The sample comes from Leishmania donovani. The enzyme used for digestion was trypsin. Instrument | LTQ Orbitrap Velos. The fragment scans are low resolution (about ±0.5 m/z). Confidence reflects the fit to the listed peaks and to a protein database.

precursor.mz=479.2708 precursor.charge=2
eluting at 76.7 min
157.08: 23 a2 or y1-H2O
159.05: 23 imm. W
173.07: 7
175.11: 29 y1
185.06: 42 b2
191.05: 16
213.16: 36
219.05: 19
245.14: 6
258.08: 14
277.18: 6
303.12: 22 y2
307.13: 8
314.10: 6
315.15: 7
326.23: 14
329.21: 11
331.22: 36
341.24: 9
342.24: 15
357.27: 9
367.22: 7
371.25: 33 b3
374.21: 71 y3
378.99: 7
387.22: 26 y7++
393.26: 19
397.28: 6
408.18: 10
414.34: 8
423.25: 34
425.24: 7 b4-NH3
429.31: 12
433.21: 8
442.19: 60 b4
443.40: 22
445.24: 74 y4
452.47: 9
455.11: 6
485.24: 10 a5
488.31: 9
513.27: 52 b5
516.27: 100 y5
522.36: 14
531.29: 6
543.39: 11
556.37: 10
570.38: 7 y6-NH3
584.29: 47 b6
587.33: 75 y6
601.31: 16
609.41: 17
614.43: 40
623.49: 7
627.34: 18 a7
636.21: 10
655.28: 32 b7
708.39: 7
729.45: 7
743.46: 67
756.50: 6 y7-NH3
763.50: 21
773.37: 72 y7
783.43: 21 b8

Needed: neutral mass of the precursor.
M = (m/z − 1.00728) × 2 = 956.527 Da.

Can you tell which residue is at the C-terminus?
Arginine, written R.

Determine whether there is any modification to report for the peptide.
The answer is no.

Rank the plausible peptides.
1) ALWAAAAQR (prob. 0.99)

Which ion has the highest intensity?
mz=516.27; ion=y5; description=the last 5 residues (AAAQR), charge 1+

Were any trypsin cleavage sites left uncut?
The peptide contains none.

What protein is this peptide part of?
Glutathione S-transferase, N-terminal domain family protein (CGC20_11340, A0A3S7X699), residues 190 to 198.